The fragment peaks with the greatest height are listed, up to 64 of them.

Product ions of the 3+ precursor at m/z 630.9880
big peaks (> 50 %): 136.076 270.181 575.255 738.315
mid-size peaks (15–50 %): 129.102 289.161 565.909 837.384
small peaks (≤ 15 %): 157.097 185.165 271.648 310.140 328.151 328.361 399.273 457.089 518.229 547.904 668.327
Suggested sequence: GVLVPTEGTSLVYGNDNR, 0.90
Formula: C81H131N23O29
Calculated monoisotopic mass: 1889.9483 Da
Mass error: -3.2 ppm
Intensity explained: 82%
Backbone bonds with an ion: 7 of 17
Species: Clostridioides difficile
Neutral mass: 1889.942 Da
Residues the ladder does not order: G1-V2, V4-L11, N15-D16, N17-R18
Explained peaks: y6 at 738.32 | b3 at 270.18 | y5 at 575.26 | imm(Y) at 136.08 | y7 at 837.38 | a2 at 129.10 | y2 at 289.16 | y4 at 518.23 | internal-PTE at 328.15 | b2 at 157.10 | internal-PTE-H2O at 310.14

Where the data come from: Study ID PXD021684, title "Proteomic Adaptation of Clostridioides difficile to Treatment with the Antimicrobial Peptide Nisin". Organism: Clostridioides difficile 630. Proteolysis: trypsin. Fragmentation = HCD.